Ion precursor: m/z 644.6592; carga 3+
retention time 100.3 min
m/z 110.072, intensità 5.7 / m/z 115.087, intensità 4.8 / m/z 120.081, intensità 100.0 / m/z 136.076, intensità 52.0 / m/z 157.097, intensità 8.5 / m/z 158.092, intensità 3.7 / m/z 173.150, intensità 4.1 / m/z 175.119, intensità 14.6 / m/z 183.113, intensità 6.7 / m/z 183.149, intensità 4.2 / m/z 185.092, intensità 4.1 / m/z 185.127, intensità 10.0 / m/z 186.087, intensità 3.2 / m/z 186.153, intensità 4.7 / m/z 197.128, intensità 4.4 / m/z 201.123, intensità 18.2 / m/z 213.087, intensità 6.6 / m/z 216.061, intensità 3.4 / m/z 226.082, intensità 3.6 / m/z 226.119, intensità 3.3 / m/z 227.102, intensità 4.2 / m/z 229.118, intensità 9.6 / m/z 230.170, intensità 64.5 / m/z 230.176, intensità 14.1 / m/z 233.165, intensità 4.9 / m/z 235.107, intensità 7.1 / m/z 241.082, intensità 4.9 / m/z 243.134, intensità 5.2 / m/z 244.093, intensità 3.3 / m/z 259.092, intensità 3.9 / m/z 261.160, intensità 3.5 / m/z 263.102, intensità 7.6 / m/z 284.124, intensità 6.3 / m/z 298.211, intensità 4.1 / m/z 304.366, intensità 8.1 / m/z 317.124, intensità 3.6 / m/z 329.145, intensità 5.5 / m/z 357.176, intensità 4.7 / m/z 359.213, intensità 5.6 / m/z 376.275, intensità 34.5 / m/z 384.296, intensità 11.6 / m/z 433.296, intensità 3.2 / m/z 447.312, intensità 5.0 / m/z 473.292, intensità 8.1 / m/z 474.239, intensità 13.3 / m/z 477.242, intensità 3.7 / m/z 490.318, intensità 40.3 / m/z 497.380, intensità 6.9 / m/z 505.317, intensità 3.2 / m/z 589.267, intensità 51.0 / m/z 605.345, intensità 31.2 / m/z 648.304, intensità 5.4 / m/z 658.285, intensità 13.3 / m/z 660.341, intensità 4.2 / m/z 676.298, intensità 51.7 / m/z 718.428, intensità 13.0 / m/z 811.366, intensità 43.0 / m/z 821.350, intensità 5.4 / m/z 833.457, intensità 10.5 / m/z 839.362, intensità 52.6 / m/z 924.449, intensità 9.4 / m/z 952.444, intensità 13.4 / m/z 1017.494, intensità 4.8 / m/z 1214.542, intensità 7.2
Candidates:
* (tmt)-EDDSYLFDLDNK(tmt) - 0.99
PTMs: a TMT 6/10/11-plex tag on the N-terminus and a TMT 6/10/11-plex tag on K12 | Chemical formula: C80[13C]8H132N16[15N]2O30 | Explained intensity: 77% | Source protein: Histone-lysine N-methyltransferase EHMT2 (EHMT2, Q96KQ7) | Neutral mass: 1930.956 Da | Residues whose order the peaks leave open: none
Labelled peaks: {"376.275": "y(1)", "490.318": "y(2)", "605.345": "y(3)", "718.428": "y(4)", "833.457": "y(5)", "359.213": "b(1)", "474.239": "b(2)", "589.267": "b(3)", "676.298": "b(4)", "839.362": "b(5)", "952.444": "b(6)", "1214.542": "b(8)", "473.292": "y(2)-NH3", "658.285": "b(4)-H2O", "821.350": "b(5)-H2O", "648.304": "a(4)", "811.366": "a(5)", "924.449": "a(6)", "201.123": "int(DL-CO)", "229.118": "int(DL)", "233.165": "int(LF-CO)", "235.107": "int(FD-CO)", "261.160": "int(LF)", "263.102": "int(FD)", "120.081": "imm(F)", "136.076": "imm(Y)", "230.170": "whole tag"}

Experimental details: Sample: Homo sapiens. The sample: run type: fraction series; material: cells; fraction: 1. Digested with trypsin. Fragmentation was carried out by HCD, with Q Exactive HF as the instrument.